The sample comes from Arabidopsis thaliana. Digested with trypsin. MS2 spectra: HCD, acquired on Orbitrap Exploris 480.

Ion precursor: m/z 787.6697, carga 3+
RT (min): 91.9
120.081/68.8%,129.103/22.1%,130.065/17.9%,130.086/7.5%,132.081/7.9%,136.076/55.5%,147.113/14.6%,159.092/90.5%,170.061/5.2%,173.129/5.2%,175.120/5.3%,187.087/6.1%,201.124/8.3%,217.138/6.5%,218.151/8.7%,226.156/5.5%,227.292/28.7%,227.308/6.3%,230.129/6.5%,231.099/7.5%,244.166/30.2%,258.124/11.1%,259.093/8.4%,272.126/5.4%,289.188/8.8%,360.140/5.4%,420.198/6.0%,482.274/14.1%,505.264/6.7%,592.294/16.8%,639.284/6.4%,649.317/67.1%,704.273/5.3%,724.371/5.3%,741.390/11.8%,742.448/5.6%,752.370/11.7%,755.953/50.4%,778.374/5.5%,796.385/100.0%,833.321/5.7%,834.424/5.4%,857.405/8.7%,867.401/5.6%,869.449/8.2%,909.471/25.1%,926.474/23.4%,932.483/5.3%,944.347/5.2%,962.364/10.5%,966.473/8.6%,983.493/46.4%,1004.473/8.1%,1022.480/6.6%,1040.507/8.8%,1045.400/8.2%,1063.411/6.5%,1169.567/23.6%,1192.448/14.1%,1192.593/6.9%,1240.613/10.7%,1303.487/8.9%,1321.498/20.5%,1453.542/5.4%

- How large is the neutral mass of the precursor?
  2359.987 Da [(m/z − 1.00728) × 3].

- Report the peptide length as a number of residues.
  It has 22 residues.

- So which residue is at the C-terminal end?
  Lysine, K.

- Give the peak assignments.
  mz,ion
147.113,y1
218.151,y2
289.188,y3
505.264,y5
592.294,y6
649.317,y7
796.385,y8
909.471,y9
1040.507,y10
1169.567,y11
272.126,b3
704.273,b7
833.321,b8
962.364,b9
1063.411,b10
1192.448,b11
1321.498,b12
129.103,y1-H2O
130.086,y1-NH3
201.124,y2-NH3
778.374,y8-H2O
944.347,b9-H2O
1045.400,b10-H2O
1303.487,b12-H2O
231.099,internal ET
259.093,internal EE
360.140,internal EET
120.081,imm F

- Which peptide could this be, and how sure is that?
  {"VDGSESEEETEEMIFGSSEAAK": "secure"}